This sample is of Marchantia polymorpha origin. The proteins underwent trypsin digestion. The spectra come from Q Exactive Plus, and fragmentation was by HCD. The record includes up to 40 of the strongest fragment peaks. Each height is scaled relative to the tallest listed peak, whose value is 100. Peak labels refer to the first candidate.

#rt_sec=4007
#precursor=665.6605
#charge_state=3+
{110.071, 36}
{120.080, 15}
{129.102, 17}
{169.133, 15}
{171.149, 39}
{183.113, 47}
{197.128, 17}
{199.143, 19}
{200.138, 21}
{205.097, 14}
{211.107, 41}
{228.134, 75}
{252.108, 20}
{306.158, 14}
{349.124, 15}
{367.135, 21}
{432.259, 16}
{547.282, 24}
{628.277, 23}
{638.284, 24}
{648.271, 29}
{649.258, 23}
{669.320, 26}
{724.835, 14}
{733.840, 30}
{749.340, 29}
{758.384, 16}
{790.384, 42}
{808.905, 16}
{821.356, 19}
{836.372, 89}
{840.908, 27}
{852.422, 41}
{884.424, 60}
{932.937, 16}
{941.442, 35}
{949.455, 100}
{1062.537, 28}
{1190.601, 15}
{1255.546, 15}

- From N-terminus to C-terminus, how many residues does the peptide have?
  Number of residues: 17.

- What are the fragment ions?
  129.102 (y1-H2O), 200.138 (a2), 211.107 (b2-NH3), 228.134 (b2), 432.259 (y3), 547.282 (y4), 669.320 (y11^2), 724.835 (y12-H2O^2), 733.840 (y12^2), 749.340 (y6), 758.384 (y13-CH4SO^2), 790.384 (y13^2), 808.905 (y14-CH4SO^2), 836.372 (y7), 840.908 (y14^2), 852.422 (y15-CH4SO^2), 884.424 (y15^2), 932.937 (y16-NH3^2), 941.442 (y16^2), 949.455 (y8), 1062.537 (y9), 1190.601 (y10)

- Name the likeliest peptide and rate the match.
  * LNSTLEM(ox)QILSSDDREK [0.99]

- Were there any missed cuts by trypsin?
  1 found, after R15.

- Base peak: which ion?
  m/z 949.455 represents y8, namely the last 8 residues (LSSDDREK), charge 1+.